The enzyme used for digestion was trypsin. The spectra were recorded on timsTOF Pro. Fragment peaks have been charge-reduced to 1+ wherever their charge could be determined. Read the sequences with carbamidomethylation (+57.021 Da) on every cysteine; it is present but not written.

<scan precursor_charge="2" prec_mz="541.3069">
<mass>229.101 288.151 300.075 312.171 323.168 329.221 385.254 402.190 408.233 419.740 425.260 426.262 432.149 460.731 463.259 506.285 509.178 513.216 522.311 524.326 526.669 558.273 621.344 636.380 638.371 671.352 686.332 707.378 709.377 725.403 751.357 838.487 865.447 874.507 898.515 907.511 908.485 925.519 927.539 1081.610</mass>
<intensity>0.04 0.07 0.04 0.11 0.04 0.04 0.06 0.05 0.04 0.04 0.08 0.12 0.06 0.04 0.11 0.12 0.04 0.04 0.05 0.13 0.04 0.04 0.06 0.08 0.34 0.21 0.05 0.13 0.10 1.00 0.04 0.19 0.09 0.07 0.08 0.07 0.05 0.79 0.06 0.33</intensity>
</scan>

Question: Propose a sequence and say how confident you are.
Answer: GVSLSNVIHR (0.99)

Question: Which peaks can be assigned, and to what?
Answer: 725.403 y6+ | 925.519 y8+ | 638.371 y5+ | 1081.610 p+ | 838.487 y7+ | 524.326 y4+ | 463.259 y8++ | 425.260 y3+ | 621.344 y5-NH3+ | 908.485 y8-NH3+ | 408.233 y3-NH3+